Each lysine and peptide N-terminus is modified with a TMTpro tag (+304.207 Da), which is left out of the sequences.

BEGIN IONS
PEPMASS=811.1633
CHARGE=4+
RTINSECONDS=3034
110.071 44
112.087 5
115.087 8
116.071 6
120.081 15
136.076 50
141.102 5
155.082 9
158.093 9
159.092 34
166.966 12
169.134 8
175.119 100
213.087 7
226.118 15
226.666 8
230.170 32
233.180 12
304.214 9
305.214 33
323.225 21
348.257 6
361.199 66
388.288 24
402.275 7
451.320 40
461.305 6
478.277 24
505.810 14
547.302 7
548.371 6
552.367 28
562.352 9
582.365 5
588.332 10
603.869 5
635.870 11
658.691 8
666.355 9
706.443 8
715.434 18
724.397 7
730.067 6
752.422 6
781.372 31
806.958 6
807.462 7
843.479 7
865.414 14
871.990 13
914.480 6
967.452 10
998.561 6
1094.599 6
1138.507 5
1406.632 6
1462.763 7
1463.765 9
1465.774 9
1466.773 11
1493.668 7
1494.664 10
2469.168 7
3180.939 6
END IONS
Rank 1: TEMDWVLKHSGPNSADSANDGFVR
Confidence: 90%
Mass error: +3.8 ppm | Intensity explained: 36% | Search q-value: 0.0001 | Protein match: Heterogeneous nuclear ribonucleoprotein F (HNRNPF, P52597) | Residues: 91-114 | Taxon: Homo sapiens | Neutral mass: 3240.624 Da
Fragment assignments: {"175.119": "y1", "478.277": "y4", "865.414": "y8", "1138.507": "y11", "1406.632": "y14", "1493.668": "y15", "781.372": "b4", "967.452": "b5", "158.093": "y1-NH3", "110.071": "H immonium", "112.087": "R-NH3 immonium", "120.081": "F immonium", "159.092": "W immonium", "305.214": "whole tag", "1494.664": "y15 M+1"}

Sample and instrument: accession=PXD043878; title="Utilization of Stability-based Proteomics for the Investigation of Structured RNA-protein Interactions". The sample originates from Homo sapiens. Sample details: strain: LNCaP; material: nuclear lysate. The proteins had been digested by trypsin. Fragment spectra were generated by HCD and measured on Orbitrap Exploris 480.